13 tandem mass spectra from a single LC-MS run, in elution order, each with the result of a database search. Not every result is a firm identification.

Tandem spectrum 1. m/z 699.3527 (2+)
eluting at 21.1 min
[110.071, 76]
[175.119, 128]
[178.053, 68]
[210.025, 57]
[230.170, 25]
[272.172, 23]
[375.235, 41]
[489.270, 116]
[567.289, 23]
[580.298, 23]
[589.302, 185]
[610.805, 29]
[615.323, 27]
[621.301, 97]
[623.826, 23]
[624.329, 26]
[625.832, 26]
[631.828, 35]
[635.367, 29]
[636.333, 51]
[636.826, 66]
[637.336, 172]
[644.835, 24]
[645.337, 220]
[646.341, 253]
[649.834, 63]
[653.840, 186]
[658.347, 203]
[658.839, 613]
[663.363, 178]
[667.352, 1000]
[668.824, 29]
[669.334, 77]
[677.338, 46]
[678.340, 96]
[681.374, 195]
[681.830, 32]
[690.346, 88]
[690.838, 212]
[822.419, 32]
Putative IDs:
  M[+15.9949]FREGRTETVR (confidence 0.65)
Identified fragments:
[110.071, 76] "?"
[175.119, 128] "y1"
[178.053, 68] "?"
[210.025, 57] "?"
[230.170, 25] "?"
[272.172, 23] "?"
[375.235, 41] "y3"
[489.270, 116] "?"
[567.289, 23] "?"
[580.298, 23] "?"
[589.302, 185] "?"
[610.805, 29] "?"
[615.323, 27] "?"
[621.301, 97] "?"
[623.826, 23] "?"
[624.329, 26] "?"
[625.832, 26] "y10^2+"
[631.828, 35] "?"
[635.367, 29] "?"
[636.333, 51] "?"
[636.826, 66] "?"
[637.336, 172] "?"
[644.835, 24] "?"
[645.337, 220] "?"
[646.341, 253] "?"
[649.834, 63] "?"
[653.840, 186] "?"
[658.347, 203] "?"
[658.839, 613] "?"
[663.363, 178] "?"
[667.352, 1000] "parent-CH4SO^2+"
[668.824, 29] "?"
[669.334, 77] "?"
[677.338, 46] "?"
[678.340, 96] "?"
[681.374, 195] "?"
[681.830, 32] "?"
[690.346, 88] "parent-H2O^2+"
[690.838, 212] "parent-NH3^2+"
[822.419, 32] "?"

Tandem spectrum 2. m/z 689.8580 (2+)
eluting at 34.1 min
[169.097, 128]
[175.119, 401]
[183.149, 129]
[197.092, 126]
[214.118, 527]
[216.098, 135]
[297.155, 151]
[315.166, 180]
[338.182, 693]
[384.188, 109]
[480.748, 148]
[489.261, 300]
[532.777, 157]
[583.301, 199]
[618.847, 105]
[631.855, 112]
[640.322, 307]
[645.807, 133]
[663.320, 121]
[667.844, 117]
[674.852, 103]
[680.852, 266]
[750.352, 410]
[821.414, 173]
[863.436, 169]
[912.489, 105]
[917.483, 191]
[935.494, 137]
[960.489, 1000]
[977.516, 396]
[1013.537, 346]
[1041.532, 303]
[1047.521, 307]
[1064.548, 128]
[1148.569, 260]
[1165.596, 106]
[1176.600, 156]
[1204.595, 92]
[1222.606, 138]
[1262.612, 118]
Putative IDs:
  VNTSPISGREYR (confidence 0.99)
Formula: C58H95N19O20 | Precursor error: +1.0 ppm
Identified fragments:
[169.097, 128] "?"
[175.119, 401] "y1"
[183.149, 129] "?"
[197.092, 126] "b2-NH3"
[214.118, 527] "b2"
[216.098, 135] "int NT"
[297.155, 151] "b3-H2O"
[315.166, 180] "b3"
[338.182, 693] "y2"
[384.188, 109] "?"
[480.748, 148] "y8-NH3^2+"
[489.261, 300] "y8^2+"
[532.777, 157] "y9^2+"
[583.301, 199] "y10^2+"
[618.847, 105] "?"
[631.855, 112] "?"
[640.322, 307] "y11^2+"
[645.807, 133] "?"
[663.320, 121] "y5-NH3"
[667.844, 117] "?"
[674.852, 103] "?"
[680.852, 266] "parent-H2O^2+"
[750.352, 410] "y6-NH3"
[821.414, 173] "?"
[863.436, 169] "y7-NH3"
[912.489, 105] "b9"
[917.483, 191] "?"
[935.494, 137] "?"
[960.489, 1000] "y8-NH3"
[977.516, 396] "y8"
[1013.537, 346] "a10"
[1041.532, 303] "b10"
[1047.521, 307] "y9-NH3"
[1064.548, 128] "y9"
[1148.569, 260] "y10-NH3"
[1165.596, 106] "y10"
[1176.600, 156] "a11"
[1204.595, 92] "b11"
[1222.606, 138] "?"
[1262.612, 118] "y11-NH3"

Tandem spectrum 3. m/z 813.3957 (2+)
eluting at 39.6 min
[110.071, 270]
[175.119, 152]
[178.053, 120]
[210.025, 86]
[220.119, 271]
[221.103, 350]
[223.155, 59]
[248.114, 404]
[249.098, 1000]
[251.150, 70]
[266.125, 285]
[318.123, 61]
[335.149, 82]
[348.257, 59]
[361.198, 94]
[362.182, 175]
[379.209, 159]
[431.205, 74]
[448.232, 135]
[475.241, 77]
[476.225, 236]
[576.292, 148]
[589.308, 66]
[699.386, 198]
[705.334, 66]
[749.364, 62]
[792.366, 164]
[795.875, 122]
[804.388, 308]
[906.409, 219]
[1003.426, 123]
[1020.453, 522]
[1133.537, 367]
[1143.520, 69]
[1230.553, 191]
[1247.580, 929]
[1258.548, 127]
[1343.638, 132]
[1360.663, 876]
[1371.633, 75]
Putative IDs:
  QHLNLNNSEQLC[+57.0215]R (confidence 0.99)
Formula: C65H108N24O23S | Precursor error: +1.8 ppm
Identified fragments:
[110.071, 270] "H immonium"
[175.119, 152] "y1"
[178.053, 120] "?"
[210.025, 86] "?"
[220.119, 271] "?"
[221.103, 350] "?"
[223.155, 59] "int HL-CO"
[248.114, 404] "b2-H2O"
[249.098, 1000] "b2-NH3"
[251.150, 70] "int HL"
[266.125, 285] "b2"
[318.123, 61] "y2-NH3"
[335.149, 82] "y2"
[348.257, 59] "?"
[361.198, 94] "b3-H2O"
[362.182, 175] "b3-NH3"
[379.209, 159] "b3"
[431.205, 74] "y3-NH3"
[448.232, 135] "y3"
[475.241, 77] "b4-H2O"
[476.225, 236] "b4-NH3"
[576.292, 148] "y4"
[589.308, 66] "b5-NH3"
[699.386, 198] "?"
[705.334, 66] "y5"
[749.364, 62] "y12^2+"
[792.366, 164] "y6"
[795.875, 122] "?"
[804.388, 308] "parent-H2O^2+"
[906.409, 219] "y7"
[1003.426, 123] "y8-NH3"
[1020.453, 522] "y8"
[1133.537, 367] "y9"
[1143.520, 69] "?"
[1230.553, 191] "y10-NH3"
[1247.580, 929] "y10"
[1258.548, 127] "?"
[1343.638, 132] "y11-NH3"
[1360.663, 876] "y11"
[1371.633, 75] "?"

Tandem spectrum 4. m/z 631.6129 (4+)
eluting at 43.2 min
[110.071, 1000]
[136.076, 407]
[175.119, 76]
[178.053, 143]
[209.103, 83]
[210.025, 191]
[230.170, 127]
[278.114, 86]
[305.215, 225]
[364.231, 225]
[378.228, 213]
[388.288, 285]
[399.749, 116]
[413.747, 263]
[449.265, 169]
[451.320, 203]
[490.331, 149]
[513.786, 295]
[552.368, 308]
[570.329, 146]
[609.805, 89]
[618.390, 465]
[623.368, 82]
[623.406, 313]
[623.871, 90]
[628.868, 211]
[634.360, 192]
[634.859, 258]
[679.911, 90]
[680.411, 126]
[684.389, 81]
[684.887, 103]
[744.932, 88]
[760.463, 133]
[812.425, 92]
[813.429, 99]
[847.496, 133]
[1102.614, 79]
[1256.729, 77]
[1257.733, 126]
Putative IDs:
  [+304.2071]-KGQHAAEIQPLAQSHATK[+304.2071] (confidence 0.50)
  K[+304.2071]GQHAAEIQPLAQSHATK[+304.2071] (confidence 0.45)
The fragments leave the site open.
Identified fragments, taking the likeliest candidate:
[110.071, 1000] "H immonium"
[136.076, 407] "?"
[175.119, 76] "?"
[178.053, 143] "?"
[209.103, 83] "int HA"
[210.025, 191] "?"
[230.170, 127] "?"
[278.114, 86] "?"
[305.215, 225] "whole tag"
[364.231, 225] "?"
[378.228, 213] "b4^2+"
[388.288, 285] "?"
[399.749, 116] "?"
[413.747, 263] "b5^2+"
[449.265, 169] "b6^2+"
[451.320, 203] "y1"
[490.331, 149] "b2"
[513.786, 295] "b7^2+"
[552.368, 308] "y2"
[570.329, 146] "b8^2+"
[609.805, 89] "?"
[618.390, 465] "b3"
[623.368, 82] "?"
[623.406, 313] "y3"
[623.871, 90] "?"
[628.868, 211] "y9^2+"
[634.360, 192] "b9^2+"
[634.859, 258] "b9^2+ M+1"
[679.911, 90] "?"
[680.411, 126] "?"
[684.389, 81] "y10-NH3^2+"
[684.887, 103] "y10-NH3^2+ M+1"
[744.932, 88] "?"
[760.463, 133] "y4"
[812.425, 92] "?"
[813.429, 99] "?"
[847.496, 133] "y5"
[1102.614, 79] "?"
[1256.729, 77] "y9"
[1257.733, 126] "?"

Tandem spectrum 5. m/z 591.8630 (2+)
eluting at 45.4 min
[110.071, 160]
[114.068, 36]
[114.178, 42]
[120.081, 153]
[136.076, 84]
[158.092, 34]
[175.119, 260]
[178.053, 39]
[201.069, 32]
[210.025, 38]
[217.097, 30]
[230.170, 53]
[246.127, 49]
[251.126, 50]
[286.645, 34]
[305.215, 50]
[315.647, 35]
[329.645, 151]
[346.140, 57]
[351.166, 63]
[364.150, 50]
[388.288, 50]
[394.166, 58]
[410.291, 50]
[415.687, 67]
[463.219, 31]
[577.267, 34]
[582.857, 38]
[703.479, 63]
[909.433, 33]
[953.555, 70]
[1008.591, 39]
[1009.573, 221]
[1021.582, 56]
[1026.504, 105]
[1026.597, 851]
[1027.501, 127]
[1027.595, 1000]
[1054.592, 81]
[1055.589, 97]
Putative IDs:
  FSEVLK[+304.2071]R (confidence 0.90)
Formula: C48[13C]7H92N12[15N]2O14 | Precursor error: +1.8 ppm
Identified fragments:
[110.071, 160] "?"
[114.068, 36] "?"
[114.178, 42] "?"
[120.081, 153] "F immonium"
[136.076, 84] "?"
[158.092, 34] "y1-NH3"
[175.119, 260] "y1"
[178.053, 39] "?"
[201.069, 32] "?"
[210.025, 38] "?"
[217.097, 30] "b2-H2O"
[230.170, 53] "?"
[246.127, 49] "?"
[251.126, 50] "?"
[286.645, 34] "?"
[305.215, 50] "whole tag"
[315.647, 35] "?"
[329.645, 151] "?"
[346.140, 57] "b3-H2O"
[351.166, 63] "?"
[364.150, 50] "b3"
[388.288, 50] "?"
[394.166, 58] "?"
[410.291, 50] "y4^2+"
[415.687, 67] "?"
[463.219, 31] "b4"
[577.267, 34] "?"
[582.857, 38] "parent-H2O^2+"
[703.479, 63] "y3-NH3"
[909.433, 33] "?"
[953.555, 70] "?"
[1008.591, 39] "?"
[1009.573, 221] "?"
[1021.582, 56] "?"
[1026.504, 105] "?"
[1026.597, 851] "?"
[1027.501, 127] "?"
[1027.595, 1000] "?"
[1054.592, 81] "?"
[1055.589, 97] "?"

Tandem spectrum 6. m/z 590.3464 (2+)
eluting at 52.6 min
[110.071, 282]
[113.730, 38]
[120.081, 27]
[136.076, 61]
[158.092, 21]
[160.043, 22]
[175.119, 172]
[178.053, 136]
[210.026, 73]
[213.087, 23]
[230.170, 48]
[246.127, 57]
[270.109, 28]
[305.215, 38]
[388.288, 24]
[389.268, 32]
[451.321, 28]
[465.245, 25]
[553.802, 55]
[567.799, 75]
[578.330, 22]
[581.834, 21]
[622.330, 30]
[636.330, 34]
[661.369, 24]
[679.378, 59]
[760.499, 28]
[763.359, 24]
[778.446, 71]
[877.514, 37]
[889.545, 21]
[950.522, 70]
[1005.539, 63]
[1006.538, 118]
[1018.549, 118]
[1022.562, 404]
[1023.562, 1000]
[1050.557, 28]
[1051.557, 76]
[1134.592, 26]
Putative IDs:
  [+304.2071]-C[+57.0215]LTVVQR (confidence 0.85)
Formula: C44[13C]7H91N13[15N]2O14S | Precursor error: +1.4 ppm
Identified fragments:
[110.071, 282] "?"
[113.730, 38] "?"
[120.081, 27] "?"
[136.076, 61] "?"
[158.092, 21] "y1-NH3"
[160.043, 22] "?"
[175.119, 172] "y1"
[178.053, 136] "?"
[210.026, 73] "?"
[213.087, 23] "?"
[230.170, 48] "?"
[246.127, 57] "?"
[270.109, 28] "?"
[305.215, 38] "whole tag"
[388.288, 24] "?"
[389.268, 32] "?"
[451.321, 28] "?"
[465.245, 25] "b1"
[553.802, 55] "?"
[567.799, 75] "?"
[578.330, 22] "b2"
[581.834, 21] "parent-NH3^2+"
[622.330, 30] "?"
[636.330, 34] "?"
[661.369, 24] "b3-H2O"
[679.378, 59] "b3"
[760.499, 28] "?"
[763.359, 24] "?"
[778.446, 71] "b4"
[877.514, 37] "b5"
[889.545, 21] "?"
[950.522, 70] "?"
[1005.539, 63] "?"
[1006.538, 118] "?"
[1018.549, 118] "?"
[1022.562, 404] "?"
[1023.562, 1000] "?"
[1050.557, 28] "?"
[1051.557, 76] "?"
[1134.592, 26] "?"

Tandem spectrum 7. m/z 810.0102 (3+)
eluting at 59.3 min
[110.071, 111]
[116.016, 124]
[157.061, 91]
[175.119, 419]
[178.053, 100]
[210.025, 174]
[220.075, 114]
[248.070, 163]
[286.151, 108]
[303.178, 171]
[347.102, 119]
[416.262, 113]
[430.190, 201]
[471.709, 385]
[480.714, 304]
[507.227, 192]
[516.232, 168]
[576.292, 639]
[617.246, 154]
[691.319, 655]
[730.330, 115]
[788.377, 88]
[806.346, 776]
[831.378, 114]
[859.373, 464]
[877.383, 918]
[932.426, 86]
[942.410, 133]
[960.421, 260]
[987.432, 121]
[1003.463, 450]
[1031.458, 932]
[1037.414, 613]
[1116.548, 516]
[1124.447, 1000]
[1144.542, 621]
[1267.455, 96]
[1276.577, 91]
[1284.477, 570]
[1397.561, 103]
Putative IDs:
  C[+57.0215]GENRLETALC[+57.0215]SC[+57.0215]ADDC[+57.0215]LQR (confidence 0.99)
Formula: C92H154N32O37S4 | Precursor error: +2.1 ppm
Identified fragments:
[110.071, 111] "?"
[116.016, 124] "?"
[157.061, 91] "?"
[175.119, 419] "y1"
[178.053, 100] "?"
[210.025, 174] "?"
[220.075, 114] "int C[+57.0215]S-CO"
[248.070, 163] "int C[+57.0215]S"
[286.151, 108] "y2-NH3"
[303.178, 171] "y2"
[347.102, 119] "b3"
[416.262, 113] "y3"
[430.190, 201] "b7^2+"
[471.709, 385] "b8-H2O^2+"
[480.714, 304] "b8^2+"
[507.227, 192] "b9-H2O^2+"
[516.232, 168] "b9^2+"
[576.292, 639] "y4"
[617.246, 154] "b5"
[691.319, 655] "y5"
[730.330, 115] "b6"
[788.377, 88] "?"
[806.346, 776] "y6"
[831.378, 114] "a7"
[859.373, 464] "b7"
[877.383, 918] "y7"
[932.426, 86] "a8"
[942.410, 133] "b8-H2O"
[960.421, 260] "b8"
[987.432, 121] "?"
[1003.463, 450] "a9"
[1031.458, 932] "b9"
[1037.414, 613] "y8"
[1116.548, 516] "a10"
[1124.447, 1000] "y9"
[1144.542, 621] "b10"
[1267.455, 96] "y10-NH3"
[1276.577, 91] "?"
[1284.477, 570] "y10"
[1397.561, 103] "y11"

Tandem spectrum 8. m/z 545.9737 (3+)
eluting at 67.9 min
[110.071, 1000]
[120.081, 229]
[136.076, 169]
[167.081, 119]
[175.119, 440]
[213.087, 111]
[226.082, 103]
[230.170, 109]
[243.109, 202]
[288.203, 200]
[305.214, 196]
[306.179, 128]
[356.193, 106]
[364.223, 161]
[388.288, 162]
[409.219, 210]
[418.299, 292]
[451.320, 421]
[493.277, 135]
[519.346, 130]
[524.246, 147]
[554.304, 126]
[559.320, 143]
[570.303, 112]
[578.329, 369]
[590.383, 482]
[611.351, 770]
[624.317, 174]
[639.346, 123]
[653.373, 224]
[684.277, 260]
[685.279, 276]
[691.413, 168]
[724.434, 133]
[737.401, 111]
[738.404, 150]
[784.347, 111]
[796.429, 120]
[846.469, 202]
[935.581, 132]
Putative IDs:
  NQLTSLPSAIC[+57.0215]K[+304.2071] (confidence 0.80)
Identified fragments:
[110.071, 1000] "?"
[120.081, 229] "?"
[136.076, 169] "?"
[167.081, 119] "?"
[175.119, 440] "?"
[213.087, 111] "?"
[226.082, 103] "b2-NH3"
[230.170, 109] "?"
[243.109, 202] "b2"
[288.203, 200] "?"
[305.214, 196] "whole tag"
[306.179, 128] "y2^2+"
[356.193, 106] "b3"
[364.223, 161] "?"
[388.288, 162] "?"
[409.219, 210] "?"
[418.299, 292] "?"
[451.320, 421] "y1"
[493.277, 135] "?"
[519.346, 130] "?"
[524.246, 147] "?"
[554.304, 126] "?"
[559.320, 143] "?"
[570.303, 112] "?"
[578.329, 369] "?"
[590.383, 482] "?"
[611.351, 770] "y2"
[624.317, 174] "?"
[639.346, 123] "b6-H2O"
[653.373, 224] "?"
[684.277, 260] "?"
[685.279, 276] "?"
[691.413, 168] "?"
[724.434, 133] "y3"
[737.401, 111] "?"
[738.404, 150] "?"
[784.347, 111] "?"
[796.429, 120] "?"
[846.469, 202] "?"
[935.581, 132] "?"

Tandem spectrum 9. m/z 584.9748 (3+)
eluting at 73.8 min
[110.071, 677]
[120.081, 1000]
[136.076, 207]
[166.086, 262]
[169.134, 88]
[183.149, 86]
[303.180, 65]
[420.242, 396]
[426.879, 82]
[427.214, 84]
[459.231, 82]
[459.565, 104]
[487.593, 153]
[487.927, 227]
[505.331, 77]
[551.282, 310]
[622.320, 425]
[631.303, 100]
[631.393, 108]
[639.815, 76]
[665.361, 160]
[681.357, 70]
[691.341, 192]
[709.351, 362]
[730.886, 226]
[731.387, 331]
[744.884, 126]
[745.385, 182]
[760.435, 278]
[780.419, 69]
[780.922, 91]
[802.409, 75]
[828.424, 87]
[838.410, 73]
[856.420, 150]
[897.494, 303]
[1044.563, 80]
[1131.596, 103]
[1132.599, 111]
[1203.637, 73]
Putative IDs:
  [+304.2071]-DMASFHERPIVF (confidence 0.99)
Formula: C74[13C]7H122N18[15N]2O21S | Precursor error: +2.1 ppm
Identified fragments:
[110.071, 677] "H immonium"
[120.081, 1000] "F immonium"
[136.076, 207] "?"
[166.086, 262] "y1"
[169.134, 88] "?"
[183.149, 86] "?"
[303.180, 65] "?"
[420.242, 396] "b1"
[426.879, 82] "?"
[427.214, 84] "?"
[459.231, 82] "?"
[459.565, 104] "?"
[487.593, 153] "?"
[487.927, 227] "?"
[505.331, 77] "?"
[551.282, 310] "b2"
[622.320, 425] "b3"
[631.303, 100] "b8-NH3^2+"
[631.393, 108] "y5"
[639.815, 76] "b8^2+"
[665.361, 160] "?"
[681.357, 70] "a4"
[691.341, 192] "b4-H2O"
[709.351, 362] "b4"
[730.886, 226] "?"
[731.387, 331] "?"
[744.884, 126] "b10^2+"
[745.385, 182] "b10^2+ M+1"
[760.435, 278] "y6"
[780.419, 69] "?"
[780.922, 91] "?"
[802.409, 75] "?"
[828.424, 87] "a5"
[838.410, 73] "b5-H2O"
[856.420, 150] "b5"
[897.494, 303] "y7"
[1044.563, 80] "y8"
[1131.596, 103] "y9"
[1132.599, 111] "y9 M+1"
[1203.637, 73] "?"

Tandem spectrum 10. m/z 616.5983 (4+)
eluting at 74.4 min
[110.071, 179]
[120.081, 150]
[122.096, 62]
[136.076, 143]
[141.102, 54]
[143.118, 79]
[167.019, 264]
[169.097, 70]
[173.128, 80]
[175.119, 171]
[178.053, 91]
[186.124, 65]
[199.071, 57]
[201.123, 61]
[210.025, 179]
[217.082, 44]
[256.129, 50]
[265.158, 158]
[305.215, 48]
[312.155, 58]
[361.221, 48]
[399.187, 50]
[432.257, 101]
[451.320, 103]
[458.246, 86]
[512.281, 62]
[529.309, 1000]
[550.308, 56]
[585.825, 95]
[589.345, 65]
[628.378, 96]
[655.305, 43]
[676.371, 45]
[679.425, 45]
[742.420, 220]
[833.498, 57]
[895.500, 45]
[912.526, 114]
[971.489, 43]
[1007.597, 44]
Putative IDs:
  ESLSGQAAARPLVATVGLNVPASVR (confidence 0.90)
Formula: C106H183N33O34 | Precursor error: +1.4 ppm
Identified fragments:
[110.071, 179] "?"
[120.081, 150] "?"
[122.096, 62] "?"
[136.076, 143] "?"
[141.102, 54] "int PA-CO"
[143.118, 79] "?"
[167.019, 264] "?"
[169.097, 70] "int PA"
[173.128, 80] "int SL-CO"
[175.119, 171] "y1"
[178.053, 91] "?"
[186.124, 65] "?"
[199.071, 57] "b2-H2O"
[201.123, 61] "int SL"
[210.025, 179] "?"
[217.082, 44] "b2"
[256.129, 50] "int PAS"
[265.158, 158] "y5^2+"
[305.215, 48] "?"
[312.155, 58] "b3-H2O"
[361.221, 48] "y3"
[399.187, 50] "b4-H2O"
[432.257, 101] "y4"
[451.320, 103] "?"
[458.246, 86] "?"
[512.281, 62] "y5-NH3"
[529.309, 1000] "y5"
[550.308, 56] "?"
[585.825, 95] "?"
[589.345, 65] "?"
[628.378, 96] "y6"
[655.305, 43] "b7-H2O"
[676.371, 45] "b14^2+"
[679.425, 45] "?"
[742.420, 220] "y7"
[833.498, 57] "?"
[895.500, 45] "y9-NH3"
[912.526, 114] "y9"
[971.489, 43] "b10"
[1007.597, 44] "?"

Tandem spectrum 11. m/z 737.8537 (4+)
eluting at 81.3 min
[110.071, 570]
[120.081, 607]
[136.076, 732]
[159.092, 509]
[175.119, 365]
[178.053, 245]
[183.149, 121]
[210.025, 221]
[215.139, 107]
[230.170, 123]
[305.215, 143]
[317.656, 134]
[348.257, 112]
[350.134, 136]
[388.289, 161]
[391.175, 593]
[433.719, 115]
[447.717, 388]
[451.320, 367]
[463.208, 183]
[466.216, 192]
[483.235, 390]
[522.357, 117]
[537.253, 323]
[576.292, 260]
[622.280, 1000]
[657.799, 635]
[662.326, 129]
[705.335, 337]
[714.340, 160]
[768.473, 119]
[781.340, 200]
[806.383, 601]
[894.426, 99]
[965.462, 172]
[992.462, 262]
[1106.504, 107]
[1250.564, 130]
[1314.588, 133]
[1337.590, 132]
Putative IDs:
  RGHDAPM[+15.9949]IAYDALLASGSNWTELC[+57.0215]QR (confidence 0.95)
Formula: C125H194N38O41S2 | Precursor error: +5.1 ppm
Identified fragments:
[110.071, 570] "H immonium"
[120.081, 607] "?"
[136.076, 732] "Y immonium"
[159.092, 509] "W immonium"
[175.119, 365] "y1"
[178.053, 245] "?"
[183.149, 121] "?"
[210.025, 221] "?"
[215.139, 107] "?"
[230.170, 123] "?"
[305.215, 143] "?"
[317.656, 134] "b6^2+"
[348.257, 112] "?"
[350.134, 136] "int AYD"
[388.289, 161] "?"
[391.175, 593] "b7^2+"
[433.719, 115] "?"
[447.717, 388] "b8^2+"
[451.320, 367] "?"
[463.208, 183] "y3"
[466.216, 192] "b4"
[483.235, 390] "b9^2+"
[522.357, 117] "?"
[537.253, 323] "b5"
[576.292, 260] "y4"
[622.280, 1000] "b11^2+"
[657.799, 635] "b12^2+"
[662.326, 129] "?"
[705.335, 337] "y5"
[714.340, 160] "b13^2+"
[768.473, 119] "?"
[781.340, 200] "b7"
[806.383, 601] "y6"
[894.426, 99] "b8"
[965.462, 172] "b9"
[992.462, 262] "y7"
[1106.504, 107] "y8"
[1250.564, 130] "y10"
[1314.588, 133] "b12"
[1337.590, 132] "y11"

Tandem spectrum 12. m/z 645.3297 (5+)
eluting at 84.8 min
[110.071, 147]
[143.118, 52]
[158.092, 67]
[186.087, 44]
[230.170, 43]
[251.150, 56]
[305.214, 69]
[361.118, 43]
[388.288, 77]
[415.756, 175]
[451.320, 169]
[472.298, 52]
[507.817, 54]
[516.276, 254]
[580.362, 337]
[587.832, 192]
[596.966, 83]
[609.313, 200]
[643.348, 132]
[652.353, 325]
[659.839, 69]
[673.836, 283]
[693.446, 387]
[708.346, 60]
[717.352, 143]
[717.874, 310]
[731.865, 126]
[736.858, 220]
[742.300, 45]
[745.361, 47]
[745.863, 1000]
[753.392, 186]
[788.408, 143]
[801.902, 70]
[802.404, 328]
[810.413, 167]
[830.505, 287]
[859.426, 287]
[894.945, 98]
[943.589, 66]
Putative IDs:
  K[+304.2071]PDRDDWESGLNAMEC[+57.0215]ALHLEK[+304.2071] (confidence 0.90)
  [+304.2071]-KPDRDDWESGLNAMEC[+57.0215]ALHLEK[+304.2071] (confidence 0.05)
The fragments leave the site open.
Formula: C126[13C]14H222N34[15N]4O44S2 | Precursor error: +0.8 ppm
Identified fragments, taking the likeliest candidate:
[110.071, 147] "H immonium"
[143.118, 52] "?"
[158.092, 67] "int NA-CO"
[186.087, 44] "int NA"
[230.170, 43] "?"
[251.150, 56] "int LH"
[305.214, 69] "whole tag"
[361.118, 43] "int EC[+57.0215]A"
[388.288, 77] "?"
[415.756, 175] "y4^2+"
[451.320, 169] "y1"
[472.298, 52] "y5^2+"
[507.817, 54] "y6^2+"
[516.276, 254] "b6^2+"
[580.362, 337] "y2"
[587.832, 192] "y7^2+"
[596.966, 83] "b13^3+"
[609.313, 200] "b7^2+"
[643.348, 132] "y8-H2O^2+"
[652.353, 325] "y8^2+"
[659.839, 69] "?"
[673.836, 283] "b8^2+"
[693.446, 387] "y3"
[708.346, 60] "b9-H2O^2+"
[717.352, 143] "b9^2+"
[717.874, 310] "y9^2+"
[731.865, 126] "?"
[736.858, 220] "b10-H2O^2+"
[742.300, 45] "?"
[745.361, 47] "?"
[745.863, 1000] "b10^2+"
[753.392, 186] "y10^2+"
[788.408, 143] "?"
[801.902, 70] "y11-NH3^2+"
[802.404, 328] "b11^2+"
[810.413, 167] "y11^2+"
[830.505, 287] "y4"
[859.426, 287] "b12^2+"
[894.945, 98] "b13^2+"
[943.589, 66] "y5"

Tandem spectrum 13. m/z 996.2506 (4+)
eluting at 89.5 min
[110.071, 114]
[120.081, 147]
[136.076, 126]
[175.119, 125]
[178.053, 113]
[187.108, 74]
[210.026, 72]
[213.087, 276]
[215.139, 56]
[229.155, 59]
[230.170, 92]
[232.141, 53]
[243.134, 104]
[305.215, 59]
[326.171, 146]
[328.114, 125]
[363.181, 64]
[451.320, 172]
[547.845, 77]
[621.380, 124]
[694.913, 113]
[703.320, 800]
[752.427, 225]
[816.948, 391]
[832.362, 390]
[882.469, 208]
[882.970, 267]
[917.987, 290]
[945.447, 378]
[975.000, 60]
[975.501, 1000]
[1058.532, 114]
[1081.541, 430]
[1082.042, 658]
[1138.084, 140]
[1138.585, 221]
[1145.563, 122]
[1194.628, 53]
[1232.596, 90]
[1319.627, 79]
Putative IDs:
  [+304.2071]-K[+304.2071]TQQFFDEMADP[+15.9949]DLLEESSSLLEPNEMGR isolated at M+1 (confidence 0.90)
Formula: C159[13C]14H272N38[15N]4O60S2
Identified fragments:
[110.071, 114] "?"
[120.081, 147] "F immonium"
[136.076, 126] "?"
[175.119, 125] "y1"
[178.053, 113] "?"
[187.108, 74] "?"
[210.026, 72] "?"
[213.087, 276] "?"
[215.139, 56] "int LE-CO"
[229.155, 59] "?"
[230.170, 92] "?"
[232.141, 53] "y2"
[243.134, 104] "int LE"
[305.215, 59] "whole tag"
[326.171, 146] "?"
[328.114, 125] "?"
[363.181, 64] "y3"
[451.320, 172] "?"
[547.845, 77] "b4^2+"
[621.380, 124] "b5^2+"
[694.913, 113] "b6^2+"
[703.320, 800] "y6"
[752.427, 225] "b7^2+"
[816.948, 391] "b8^2+"
[832.362, 390] "y7"
[882.469, 208] "b9^2+"
[882.970, 267] "b9^2+ M+1"
[917.987, 290] "b10^2+"
[945.447, 378] "y8"
[975.000, 60] "?"
[975.501, 1000] "b11^2+"
[1058.532, 114] "y9"
[1081.541, 430] "?"
[1082.042, 658] "?"
[1138.084, 140] "?"
[1138.585, 221] "?"
[1145.563, 122] "y10"
[1194.628, 53] "?"
[1232.596, 90] "y11"
[1319.627, 79] "y12"

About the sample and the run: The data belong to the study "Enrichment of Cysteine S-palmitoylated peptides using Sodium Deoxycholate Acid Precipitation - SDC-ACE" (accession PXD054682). Organisms in this study: Acyrthosiphon pisum and Mus musculus. Conditions of this sample: material: tissue membrane protein fraction (pooled TMT mix of six tissues); tmt channels: kidney, heart, brain, liver, brown adipose tissue, white adipose tissue (2 replicates each), tissue mixture; extract: SDC-ACE enriched de-palmitoylated peptides; method: TMTpro labelling, high pH RP fractionation, Orbitrap Exploris 480, HCD; fraction: high pH fraction 04. Peptides were produced with trypsin as the protease. Fragment ions were generated by HCD.